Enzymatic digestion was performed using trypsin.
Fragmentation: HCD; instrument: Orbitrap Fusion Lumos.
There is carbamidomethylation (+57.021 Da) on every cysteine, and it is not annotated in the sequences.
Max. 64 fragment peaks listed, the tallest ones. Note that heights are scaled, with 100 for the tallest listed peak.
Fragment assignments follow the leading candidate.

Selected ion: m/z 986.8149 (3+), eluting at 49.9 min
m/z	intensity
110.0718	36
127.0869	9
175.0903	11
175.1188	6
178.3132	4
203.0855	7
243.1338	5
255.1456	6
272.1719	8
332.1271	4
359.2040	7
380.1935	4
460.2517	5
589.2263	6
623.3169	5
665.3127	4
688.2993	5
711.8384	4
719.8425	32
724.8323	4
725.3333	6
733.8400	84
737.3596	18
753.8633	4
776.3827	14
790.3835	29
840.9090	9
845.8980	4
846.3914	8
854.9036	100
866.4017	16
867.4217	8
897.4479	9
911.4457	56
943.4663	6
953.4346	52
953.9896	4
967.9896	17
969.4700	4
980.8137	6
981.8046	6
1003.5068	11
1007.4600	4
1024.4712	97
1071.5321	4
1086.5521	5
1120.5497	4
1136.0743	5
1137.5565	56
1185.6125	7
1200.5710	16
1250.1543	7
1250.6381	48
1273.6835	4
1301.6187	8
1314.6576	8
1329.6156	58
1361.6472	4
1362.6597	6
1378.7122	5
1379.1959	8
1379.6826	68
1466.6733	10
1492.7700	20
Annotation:
| m/z | ion |
|---|---|
| 110.0718 | Imm-H |
| 175.0903 | a2+ |
| 175.1188 | y1+ |
| 203.0855 | b2+ |
| 243.1338 | internal-IE |
| 255.1456 | y2-NH3+ |
| 272.1719 | y2+ |
| 332.1271 | b3+ |
| 359.2040 | y3+ |
| 380.1935 | internal-EHI |
| 460.2517 | y4+ |
| 589.2263 | b5+ |
| 623.3169 | y5+ |
| 665.3127 | b11++ |
| 688.2993 | b6+ |
| 724.8323 | b12-H2O++ |
| 725.3333 | b12-NH3++ |
| 733.8400 | b12++ |
| 737.3596 | y6+ |
| 790.3835 | b13++ |
| 845.8980 | b14-H2O++ |
| 846.3914 | b14-NH3++ |
| 854.9036 | b14++ |
| 866.4017 | y7+ |
| 911.4457 | b15++ |
| 943.4663 | b8+ |
| 953.4346 | y8+ |
| 967.9896 | b16++ |
| 980.8137 | parent-H2O+++ |
| 1003.5068 | b17++ |
| 1024.4712 | y9+ |
| 1071.5321 | b9+ |
| 1136.0743 | y19++ |
| 1137.5565 | y10+ |
| 1185.6125 | y20++ |
| 1200.5710 | b10+ |
| 1250.6381 | y11+ |
| 1301.6187 | a11+ |
| 1329.6156 | b11+ |
| 1362.6597 | y12-NH3+ |
| 1379.6826 | y12+ |
| 1466.6733 | b12+ |
| 1492.7700 | y13+ |
Candidates, best first:
#1 AMEQEVVRQEEHIELIASENYTSPR, probability 99%
PTMs: none
Monoisotopic mass: 2957.4189 Da
Mass error: +1.3 ppm
Explained intensity: 86%
Bond coverage: 21 of 24
Observed mass: 2957.423 Da
Order not fixed by the main ion series: A1-M2, Q4-E5, V7-R8